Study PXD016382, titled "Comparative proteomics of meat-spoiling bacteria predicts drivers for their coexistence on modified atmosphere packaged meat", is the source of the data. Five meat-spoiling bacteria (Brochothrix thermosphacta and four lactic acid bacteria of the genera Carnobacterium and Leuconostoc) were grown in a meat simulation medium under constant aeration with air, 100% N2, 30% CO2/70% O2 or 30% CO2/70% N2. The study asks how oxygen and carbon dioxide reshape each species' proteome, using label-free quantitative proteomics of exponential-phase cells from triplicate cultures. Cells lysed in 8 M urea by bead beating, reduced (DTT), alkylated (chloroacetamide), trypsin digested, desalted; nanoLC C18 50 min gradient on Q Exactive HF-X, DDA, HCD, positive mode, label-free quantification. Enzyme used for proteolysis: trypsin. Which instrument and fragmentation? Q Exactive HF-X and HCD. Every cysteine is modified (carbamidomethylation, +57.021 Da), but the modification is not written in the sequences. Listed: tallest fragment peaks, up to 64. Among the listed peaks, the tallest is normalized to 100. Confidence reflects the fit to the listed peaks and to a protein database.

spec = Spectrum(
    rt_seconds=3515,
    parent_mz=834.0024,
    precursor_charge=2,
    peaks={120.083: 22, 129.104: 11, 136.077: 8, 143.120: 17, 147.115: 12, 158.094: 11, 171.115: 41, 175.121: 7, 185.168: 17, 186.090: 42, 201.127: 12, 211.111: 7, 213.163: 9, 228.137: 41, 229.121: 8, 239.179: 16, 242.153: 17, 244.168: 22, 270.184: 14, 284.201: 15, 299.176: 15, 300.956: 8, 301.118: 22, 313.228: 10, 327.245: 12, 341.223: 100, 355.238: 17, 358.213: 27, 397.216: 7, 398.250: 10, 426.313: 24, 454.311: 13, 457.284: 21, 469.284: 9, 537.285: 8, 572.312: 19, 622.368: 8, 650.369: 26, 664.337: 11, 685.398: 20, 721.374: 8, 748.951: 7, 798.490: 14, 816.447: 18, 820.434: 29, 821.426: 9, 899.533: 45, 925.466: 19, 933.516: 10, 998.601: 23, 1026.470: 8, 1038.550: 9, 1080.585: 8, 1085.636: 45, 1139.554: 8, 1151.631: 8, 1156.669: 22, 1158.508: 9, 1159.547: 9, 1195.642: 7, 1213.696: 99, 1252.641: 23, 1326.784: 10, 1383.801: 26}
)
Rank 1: VAIGIGASVTILDVNPK
Probability: 0.99
Modifications: none | Formula: C75H131N19O23 | Monoisotopic mass: 1665.9665 Da | Explained intensity: 62% | Protein match: Alanine dehydrogenase (ald, A0AAW9JKQ8) | Position in protein: 185-201 | Protein's organism: Carnobacterium maltaromaticum | Precursor neutral mass: 1665.990 Da | Stretches of unproven order: V1-A2
Assigned peaks: 129.104 is y1-H2O; 143.120 is a2; 147.115 is y1; 171.115 is b2; 201.127 is int. VT; 228.137 is int. GIG; 229.121 is int. LD; 242.153 is int. AIG; 244.168 is y2; 284.201 is b3; 299.176 is int. GIGA; 313.228 is a4; 341.223 is b4; 355.238 is int. AIGI; 358.213 is y3; 426.313 is a5; 454.311 is b5; 457.284 is y4; 572.312 is y5; 685.398 is y6; 748.951 is y15++; 798.490 is y7; 899.533 is y8; 998.601 is y9; 1085.636 is y10; 1156.669 is y11; 1213.696 is y12; 1326.784 is y13; 1383.801 is y14
Looks chimeric with: NADLGDFIGVTGEVMK, 2+, precursor 833.42. Ions: 186.090 is b2; 301.118 is b3; 820.434 is y8; 933.516 is y9; 1080.585 is y10; 1252.641 is y12